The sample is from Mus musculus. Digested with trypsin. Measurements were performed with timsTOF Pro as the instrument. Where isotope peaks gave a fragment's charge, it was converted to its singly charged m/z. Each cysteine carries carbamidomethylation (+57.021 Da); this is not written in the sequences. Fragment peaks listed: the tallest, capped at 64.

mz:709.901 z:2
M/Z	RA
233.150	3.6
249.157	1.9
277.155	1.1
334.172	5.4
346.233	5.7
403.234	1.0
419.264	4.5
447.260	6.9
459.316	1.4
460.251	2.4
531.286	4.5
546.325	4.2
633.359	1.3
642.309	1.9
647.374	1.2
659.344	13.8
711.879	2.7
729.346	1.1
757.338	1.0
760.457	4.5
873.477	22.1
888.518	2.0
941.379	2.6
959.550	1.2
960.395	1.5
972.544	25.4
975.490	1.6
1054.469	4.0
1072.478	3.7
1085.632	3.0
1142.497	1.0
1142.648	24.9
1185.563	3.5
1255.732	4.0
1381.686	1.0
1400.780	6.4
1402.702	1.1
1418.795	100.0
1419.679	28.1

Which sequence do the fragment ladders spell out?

The precursor at m/z 709.901, charge 2+, has a neutral mass of 1417.787 Da.

y series (read from the C-terminus; start 19.018, water plus a proton):
y 403.234: +384.216 = a gap that this step does not resolve
y 460.251: +57.017 = G
y 531.286: +71.035 = A
y 659.344: +128.058 = Q
y 873.477: +214.133 = possibly L/I + T
y 972.544: +99.067 = V
y 1085.632: +113.088 = L/I
y 1142.648: +57.016 = G
y 1255.732: +113.084 = L/I
End of the y ladder to MH+: 163.06 = Y

From a start of one proton (1.007), the b ions read from the N-terminal end:
b2 277.155: +276.148 = possibly L/I + Y
b3 334.172: +57.017 = G
b4 447.260: +113.088 = L/I
b5 546.325: +99.065 = V
b 760.457: +214.132 = possibly L/I + T
b 888.518: +128.061 = Q
b 959.550: +71.032 = A

What the steps support is YLGLV(214.132 Da)QAG(384.216 Da); they leave the rest open. Leu and Ile weigh the same, so both are written L.

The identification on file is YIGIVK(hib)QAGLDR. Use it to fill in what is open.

The gap of 214.132 is K(hib), calculated 214.132.
The gap of 384.216 is LDR, calculated 384.212.
The peptide's calculated mass is 1417.793 Da.

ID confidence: 0.90
Labelled peaks: 249.16 (a2), 277.16 (b2), 334.17 (b3), 403.23 (y3), 419.26 (a4), 447.26 (b4), 460.25 (y4), 531.29 (y5), 546.33 (b5), 642.31 (y6-NH3), 659.34 (y6), 760.46 (b6), 873.48 (y7), 888.52 (b7), 959.55 (b8), 972.54 (y8), 1085.63 (y9), 1142.65 (y10), 1255.73 (y11), 1418.80 (precursor)